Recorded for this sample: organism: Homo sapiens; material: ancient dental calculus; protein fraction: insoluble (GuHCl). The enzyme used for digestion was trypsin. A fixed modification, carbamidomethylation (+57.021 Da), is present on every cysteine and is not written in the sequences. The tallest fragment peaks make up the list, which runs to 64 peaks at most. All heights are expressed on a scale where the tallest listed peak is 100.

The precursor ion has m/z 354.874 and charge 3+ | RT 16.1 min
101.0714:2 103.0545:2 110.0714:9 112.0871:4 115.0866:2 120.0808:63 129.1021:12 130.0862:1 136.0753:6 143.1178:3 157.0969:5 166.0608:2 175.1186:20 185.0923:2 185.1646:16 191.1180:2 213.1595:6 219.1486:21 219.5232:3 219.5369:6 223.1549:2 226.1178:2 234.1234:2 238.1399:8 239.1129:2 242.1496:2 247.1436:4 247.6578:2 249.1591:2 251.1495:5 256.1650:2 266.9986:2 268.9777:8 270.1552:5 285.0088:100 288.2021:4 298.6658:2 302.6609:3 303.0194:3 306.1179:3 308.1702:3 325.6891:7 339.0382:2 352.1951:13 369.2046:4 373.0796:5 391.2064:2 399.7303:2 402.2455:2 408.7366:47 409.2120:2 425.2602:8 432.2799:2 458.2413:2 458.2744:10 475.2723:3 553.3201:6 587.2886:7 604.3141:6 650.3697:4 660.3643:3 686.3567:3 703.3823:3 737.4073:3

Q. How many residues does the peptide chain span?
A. Its length is 9 residues.

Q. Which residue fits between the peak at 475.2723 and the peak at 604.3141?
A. A gap of 129.0418 fits glutamate (E), residue mass 129.0426.

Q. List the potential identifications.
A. FVLVEGSRR
Conf.: confident

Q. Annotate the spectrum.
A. 112.09: Imm-R-NH3; 120.08: Imm-F; 175.12: y1; 185.16: internal VL-CO; 213.16: internal VL; 219.15: a2; 238.14: y4²⁺; 247.14: b2; 302.66: y5²⁺; 352.20: y6²⁺; 399.73: y7-H2O²⁺; 408.74: y7²⁺; 458.24: y4-NH3; 458.27: y8²⁺; 475.27: y4; 587.29: y5-NH3; 604.31: y5; 686.36: y6-NH3; 703.38: y6
Likely also present: IHTGLGVSPQHLR (4+), giving 251.15: b2; 288.20: y2; 425.26: y3; 553.32: y4; 650.37: y5; 737.41: y6